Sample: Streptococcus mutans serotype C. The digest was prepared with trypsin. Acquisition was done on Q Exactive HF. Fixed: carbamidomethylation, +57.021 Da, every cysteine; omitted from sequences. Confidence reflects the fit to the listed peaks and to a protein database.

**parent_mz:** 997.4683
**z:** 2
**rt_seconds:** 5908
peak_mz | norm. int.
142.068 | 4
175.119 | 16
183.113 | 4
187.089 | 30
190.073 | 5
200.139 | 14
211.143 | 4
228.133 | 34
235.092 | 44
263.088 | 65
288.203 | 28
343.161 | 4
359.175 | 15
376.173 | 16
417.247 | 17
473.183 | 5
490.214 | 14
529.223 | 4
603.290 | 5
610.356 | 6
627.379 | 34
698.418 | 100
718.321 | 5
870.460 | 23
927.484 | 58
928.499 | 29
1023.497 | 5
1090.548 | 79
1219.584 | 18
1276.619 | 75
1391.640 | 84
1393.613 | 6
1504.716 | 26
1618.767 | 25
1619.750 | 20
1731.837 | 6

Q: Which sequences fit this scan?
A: MMINLDGEYGGDAPIELR
Reliability: 99%
Runners-up: n/a

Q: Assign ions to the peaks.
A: 175.119 [y1], 288.203 [y2], 417.247 [y3], 627.379 [y5], 698.418 [y6], 870.460 [y8], 927.484 [y9], 1090.548 [y10], 1219.584 [y11], 1276.619 [y12], 1391.640 [y13], 1504.716 [y14], 1618.767 [y15], 1731.837 [y16], 263.088 [b2], 376.173 [b3], 490.214 [b4], 603.290 [b5], 718.321 [b6], 610.356 [y5-NH3], 473.183 [b4-NH3], 235.092 [a2], 200.139 [IN-CO internal], 211.143 [PI internal], 228.133 [IN internal], 343.161 [NLD internal], 359.175 [MIN internal]

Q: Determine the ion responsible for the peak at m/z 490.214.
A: For m/z 490.214, the assignment is b4: the first 4 residues (MMIN), charge 1+.

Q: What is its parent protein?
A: Diacylglycerol kinase (IGS65_001005, A0AAX1K3L6), residues 277 to 294.

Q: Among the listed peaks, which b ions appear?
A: b2, b3, b4, b5 and b6.

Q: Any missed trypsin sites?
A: Zero missed sites.